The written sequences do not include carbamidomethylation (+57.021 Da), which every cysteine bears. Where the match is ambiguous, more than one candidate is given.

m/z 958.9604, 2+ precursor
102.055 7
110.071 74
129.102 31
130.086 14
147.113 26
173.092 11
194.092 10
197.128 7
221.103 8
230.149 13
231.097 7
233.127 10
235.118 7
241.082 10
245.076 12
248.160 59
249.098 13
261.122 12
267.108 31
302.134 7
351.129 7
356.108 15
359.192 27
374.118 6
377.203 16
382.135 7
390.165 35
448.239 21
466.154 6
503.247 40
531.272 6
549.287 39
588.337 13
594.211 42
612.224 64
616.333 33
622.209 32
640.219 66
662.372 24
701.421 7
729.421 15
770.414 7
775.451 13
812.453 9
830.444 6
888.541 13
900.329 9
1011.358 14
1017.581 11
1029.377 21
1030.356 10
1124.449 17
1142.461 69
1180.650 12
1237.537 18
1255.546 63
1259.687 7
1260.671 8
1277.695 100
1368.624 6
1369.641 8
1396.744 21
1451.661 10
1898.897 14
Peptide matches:
- EEDEHPYELLLTAETK | 99%
Error: +0.6 ppm | Observed mass: 1915.906 Da | Stretches of unproven order: E1-D3, E4-H5
Peak labels: a1 (102.055) | immonium H (110.071) | y1-H2O (129.102) | y1-NH3 (130.086) | y1 (147.113) | internal-TA (173.092) | y2-H2O (230.149) | a2 (231.097) | internal-PY-CO (233.127) | internal-HP (235.118) | b2-H2O (241.082) | internal-ED (245.076) | y2 (248.160) | internal-EH-H2O (249.098) | internal-PY (261.122) | internal-EH (267.108) | internal-TAE (302.134) | b3-H2O (356.108) | y3-H2O (359.192) | b3 (374.118) | y3 (377.203) | internal-DEH (382.135) | internal-PYE (390.165) | y4 (448.239) | internal-PYEL (503.247) | y5-H2O (531.272) | y5 (549.287) | a5 (612.224) | internal-PYELL (616.333) | b5-H2O (622.209) | b5 (640.219) | y6 (662.372) | internal-PYELLL (729.421) | y7 (775.451) | y8 (888.541) | b7 (900.329) | b8-H2O (1011.358) | y9 (1017.581) | b8 (1029.377) | b9-H2O (1124.449) | b9 (1142.461) | y10 (1180.650) | b10-H2O (1237.537) | b10 (1255.546) | y11-H2O (1259.687) | y11-NH3 (1260.671) | y11 (1277.695) | b11 (1368.624) | y12-H2O (1396.744) | b12-H2O (1451.661)

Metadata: Proteins were digested with trypsin. The mass spectrometer used for acquisition was Orbitrap Fusion Lumos.